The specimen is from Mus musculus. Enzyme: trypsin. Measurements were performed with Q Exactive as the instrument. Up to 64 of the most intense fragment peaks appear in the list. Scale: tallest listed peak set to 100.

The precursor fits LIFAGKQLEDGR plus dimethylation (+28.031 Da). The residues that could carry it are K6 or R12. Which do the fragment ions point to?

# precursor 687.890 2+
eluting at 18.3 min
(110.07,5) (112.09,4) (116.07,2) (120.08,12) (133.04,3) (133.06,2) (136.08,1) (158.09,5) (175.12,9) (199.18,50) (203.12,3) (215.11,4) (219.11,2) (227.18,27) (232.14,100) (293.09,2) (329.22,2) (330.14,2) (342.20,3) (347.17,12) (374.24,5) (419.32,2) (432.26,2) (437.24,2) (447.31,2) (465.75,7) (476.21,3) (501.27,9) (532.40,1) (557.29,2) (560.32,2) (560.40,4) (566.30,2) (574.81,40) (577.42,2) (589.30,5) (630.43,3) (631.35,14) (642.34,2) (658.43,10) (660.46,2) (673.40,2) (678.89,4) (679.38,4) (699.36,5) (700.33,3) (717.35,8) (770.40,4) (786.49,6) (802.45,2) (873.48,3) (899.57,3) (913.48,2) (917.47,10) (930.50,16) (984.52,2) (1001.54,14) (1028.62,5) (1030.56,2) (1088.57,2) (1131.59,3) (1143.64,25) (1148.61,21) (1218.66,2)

The modified site is K6, giving LIFAGK(me2)QLEDGR. Judged by y2 at 232.14, y3 at 347.17 and b10 at 1143.64, the fit is to K6 and not to R12.

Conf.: very likely, 90%
Annotation:
* 175.12 = y1
* 232.14 = y2
* 347.17 = y3
* 476.21 = y4
* 589.30 = y5
* 717.35 = y6
* 873.48 = y7
* 437.24 = y7^2
* 930.50 = y8
* 465.75 = y8^2
* 1001.54 = y9
* 501.27 = y9^2
* 1148.61 = y10
* 574.81 = y10^2
* 631.35 = y11^2
* 227.18 = b2
* 374.24 = b3
* 658.43 = b6
* 786.49 = b7
* 899.57 = b8
* 1028.62 = b9
* 1143.64 = b10
* 158.09 = y1-NH3
* 215.11 = y2-NH3
* 330.14 = y3-NH3
* 700.33 = y6-NH3
* 913.48 = y8-NH3
* 984.52 = y9-NH3
* 1131.59 = y10-NH3
* 566.30 = y10-NH3^2
* 199.18 = a2
* 630.43 = a6
* 678.89 = parent-H2O^2
* 679.38 = parent-NH3^2
* 219.11 = FA internal
* 432.26 = FAGK(me2) internal
* 112.09 = immonium R-NH3
* 120.08 = immonium F